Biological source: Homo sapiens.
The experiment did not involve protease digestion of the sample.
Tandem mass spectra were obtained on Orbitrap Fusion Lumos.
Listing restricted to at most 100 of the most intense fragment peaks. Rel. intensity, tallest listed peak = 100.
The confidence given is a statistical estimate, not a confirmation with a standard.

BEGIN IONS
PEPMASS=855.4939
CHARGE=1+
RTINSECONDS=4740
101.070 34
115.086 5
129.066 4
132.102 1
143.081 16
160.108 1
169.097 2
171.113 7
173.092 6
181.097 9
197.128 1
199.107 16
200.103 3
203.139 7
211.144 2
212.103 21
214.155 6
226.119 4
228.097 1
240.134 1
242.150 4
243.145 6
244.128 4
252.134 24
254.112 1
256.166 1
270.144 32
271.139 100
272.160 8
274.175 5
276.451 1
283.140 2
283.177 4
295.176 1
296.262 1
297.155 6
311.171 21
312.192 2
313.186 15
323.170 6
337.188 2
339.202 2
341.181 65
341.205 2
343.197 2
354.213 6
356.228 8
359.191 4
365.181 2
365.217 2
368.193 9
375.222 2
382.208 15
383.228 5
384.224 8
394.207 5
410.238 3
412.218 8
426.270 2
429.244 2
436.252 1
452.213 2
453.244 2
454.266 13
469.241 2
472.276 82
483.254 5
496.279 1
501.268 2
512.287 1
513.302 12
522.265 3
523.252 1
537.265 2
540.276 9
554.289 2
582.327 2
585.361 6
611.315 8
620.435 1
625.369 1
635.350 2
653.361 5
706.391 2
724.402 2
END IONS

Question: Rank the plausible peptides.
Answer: AAQIPTAAL
Match probability: 0.99

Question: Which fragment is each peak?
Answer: imm. Q at 101.070, a2 at 115.086, y1 at 132.102, b2 at 143.081, y2 at 203.139, int TAA-H2O at 226.119, a3 at 243.145, int TAA at 244.128, int PTA-H2O at 252.134, y3-H2O at 256.166, int PTA at 270.144, b3 at 271.139, y3 at 274.175, int IPT at 312.192, int AQI at 313.186, int QIP at 339.202, int PTAA at 341.181, a4 at 356.228, y4 at 375.222, int IPTA at 383.228, b4 at 384.224, int AQIP at 410.238, y5-H2O at 454.266, y5 at 472.276, b6 at 582.327, y6 at 585.361, a7 at 625.369, b7-H2O at 635.350, b7 at 653.361, b8-H2O at 706.391, b8 at 724.402

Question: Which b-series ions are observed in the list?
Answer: b2, b3, b4, b6, b7 and b8.

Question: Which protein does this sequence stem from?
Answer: Myocardin-related transcription factor B (MRTFB, Q9ULH7), residues 754 to 762.